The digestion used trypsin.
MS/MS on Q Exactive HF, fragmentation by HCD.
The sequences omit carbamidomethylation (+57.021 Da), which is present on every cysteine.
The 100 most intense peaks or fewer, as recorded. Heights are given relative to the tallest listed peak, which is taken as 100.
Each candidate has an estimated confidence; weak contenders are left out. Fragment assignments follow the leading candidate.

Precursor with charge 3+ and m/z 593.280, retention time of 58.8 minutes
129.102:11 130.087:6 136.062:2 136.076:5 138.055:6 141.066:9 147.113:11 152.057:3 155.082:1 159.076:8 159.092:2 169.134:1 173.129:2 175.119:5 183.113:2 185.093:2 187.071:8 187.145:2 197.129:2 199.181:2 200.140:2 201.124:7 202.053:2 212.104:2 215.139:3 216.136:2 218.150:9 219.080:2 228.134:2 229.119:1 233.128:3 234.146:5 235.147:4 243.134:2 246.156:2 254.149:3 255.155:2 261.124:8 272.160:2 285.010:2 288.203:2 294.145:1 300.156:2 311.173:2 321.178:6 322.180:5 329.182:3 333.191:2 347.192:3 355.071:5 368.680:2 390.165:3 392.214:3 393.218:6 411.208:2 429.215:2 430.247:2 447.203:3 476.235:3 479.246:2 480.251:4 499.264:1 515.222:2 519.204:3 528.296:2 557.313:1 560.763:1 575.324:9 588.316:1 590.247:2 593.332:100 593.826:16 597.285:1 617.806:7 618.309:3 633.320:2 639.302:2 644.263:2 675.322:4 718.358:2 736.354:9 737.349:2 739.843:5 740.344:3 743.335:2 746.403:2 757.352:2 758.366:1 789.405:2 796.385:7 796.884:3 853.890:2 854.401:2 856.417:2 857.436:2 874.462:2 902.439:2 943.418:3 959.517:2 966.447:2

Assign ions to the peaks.
147.113 y1 +K | 218.150 y2 +A | 347.192 y3 +E | 476.235 y4 +E | 639.302 y5 +Y | 736.354 y6 +P | 368.680 y6^2 | 617.806 y10^2 | 675.322 y11^2 +D | 739.843 y12^2 +E | 796.385 y13^2 +L | 853.890 y14^2 +D | 187.071 b2 +AD | 300.156 b3 +L | 943.418 b8 | 129.102 y1-H2O | 130.087 y1-NH3 | 200.140 y2-H2O | 201.124 y2-NH3 | 329.182 y3-H2O | 159.076 a2 | 272.160 a3 | 390.165 int. PYE | 499.264 int. QRDV | 515.222 int. DQRD | 590.247 int. PYEEA | 136.076 Imm-Y | 618.309 y10^2 isotope | 740.344 y12^2 isotope | 796.884 y13^2 isotope

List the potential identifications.
  ADLEDQRDVPYEEAK (99%)

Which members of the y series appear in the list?
y1, y2, y3, y4, y5, y6, y10, y11, y12, y13 and y14.

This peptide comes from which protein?
Ras-related protein Rab-14 (rab-14, Q93874, Caenorhabditis elegans), residues 126 to 140.

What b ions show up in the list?
b2, b3 and b8.

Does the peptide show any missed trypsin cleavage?
1: after R7.